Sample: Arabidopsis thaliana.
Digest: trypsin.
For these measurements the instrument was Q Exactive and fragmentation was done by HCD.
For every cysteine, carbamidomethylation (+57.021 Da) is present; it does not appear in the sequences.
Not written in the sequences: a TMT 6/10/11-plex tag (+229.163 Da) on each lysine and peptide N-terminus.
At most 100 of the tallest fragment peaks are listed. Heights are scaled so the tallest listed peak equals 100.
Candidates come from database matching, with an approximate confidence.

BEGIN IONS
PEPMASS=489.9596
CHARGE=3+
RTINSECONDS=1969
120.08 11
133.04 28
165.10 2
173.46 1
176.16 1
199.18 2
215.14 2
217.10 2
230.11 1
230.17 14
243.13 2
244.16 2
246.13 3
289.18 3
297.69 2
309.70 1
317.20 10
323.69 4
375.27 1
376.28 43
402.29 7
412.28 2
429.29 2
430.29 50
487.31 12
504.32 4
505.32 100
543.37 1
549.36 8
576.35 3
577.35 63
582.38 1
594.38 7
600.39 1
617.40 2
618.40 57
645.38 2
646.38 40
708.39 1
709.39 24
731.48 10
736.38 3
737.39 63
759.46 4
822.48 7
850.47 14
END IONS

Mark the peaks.
120.08  immonium F
133.04  immonium C(cam)
215.14  internal IE-CO
230.17  whole tag
243.13  internal IE
244.16  y2-H2O(2+)
309.70  y3(2+)
317.20  b1
376.28  y1
402.29  a2
412.28  b2-H2O
430.29  b2
487.31  y2-H2O
505.32  y2
549.36  a3
577.35  b3
600.39  y3-H2O
618.40  y3
709.39  a4
731.48  y4
737.39  b4
822.48  a5
850.47  b5

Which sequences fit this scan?
SIFCIIEK (almost certain)

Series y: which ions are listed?
y1, y2, y3 and y4.

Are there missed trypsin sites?
Missed cleavages: none.

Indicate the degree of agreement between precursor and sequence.
The theoretical value, m/z 489.9597, yields a relative error of -0.2 ppm.

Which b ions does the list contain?
b1, b2, b3, b4 and b5.